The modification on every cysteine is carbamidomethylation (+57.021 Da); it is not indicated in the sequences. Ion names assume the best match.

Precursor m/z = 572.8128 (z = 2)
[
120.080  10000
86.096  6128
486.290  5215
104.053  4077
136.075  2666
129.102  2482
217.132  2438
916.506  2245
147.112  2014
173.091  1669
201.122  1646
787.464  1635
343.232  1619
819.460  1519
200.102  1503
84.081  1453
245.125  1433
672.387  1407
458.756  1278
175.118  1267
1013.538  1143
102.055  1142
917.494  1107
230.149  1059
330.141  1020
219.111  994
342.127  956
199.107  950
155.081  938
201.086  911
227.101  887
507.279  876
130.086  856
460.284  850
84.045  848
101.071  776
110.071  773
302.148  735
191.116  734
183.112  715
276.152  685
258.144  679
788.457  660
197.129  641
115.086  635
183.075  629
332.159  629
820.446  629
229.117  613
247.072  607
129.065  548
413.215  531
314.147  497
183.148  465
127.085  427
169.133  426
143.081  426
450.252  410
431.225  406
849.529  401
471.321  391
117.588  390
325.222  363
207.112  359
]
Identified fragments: 147.112 is y1 | 276.152 is y2 | 486.290 is y4 | 672.387 is y6 | 819.460 is y7 | 916.506 is y8 | 458.756 is y8²⁺ | 229.117 is b2 | 129.102 is y1-H2O | 130.086 is y1-NH3 | 258.144 is y2-H2O | 450.252 is y8-NH3²⁺ | 1013.538 is y9-H2O | 201.122 is a2 | 169.133 is int VP-CO | 197.129 is int VP | 217.132 is int PF-CO | 245.125 is int PF | 314.147 is int PFS-H2O | 332.159 is int PFS | 431.225 is int PFSV | 84.045 is immonium E-H2O | 84.081 is immonium K-NH3 | 86.096 is immonium L/I | 102.055 is immonium E | 120.080 is immonium F
Assignment: IDPFSVPLEK
Est. probability: 99%
Modifications: none
Calculated monoisotopic mass: 1143.6176 Da
Protein: TldD/PmbA family protein (NITMOv2_4831, A0A0K2GK14)
Residues: 118-127
Species: Nitrospira moscoviensis

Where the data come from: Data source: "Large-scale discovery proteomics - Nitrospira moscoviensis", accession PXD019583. The origin of the sample is Nitrospira moscoviensis. The sample: run type: fraction series; strain: M-1; genome: NZ_CP011801.1; material: cells; medium: NOB mineral salts medium with nitrite; setting: membrane bioreactor, steady state; extract: soluble protein fraction, high pH reversed-phase fractionated; fraction: high pH fraction 5. Protein cleavage by trypsin. Data acquired on Q Exactive.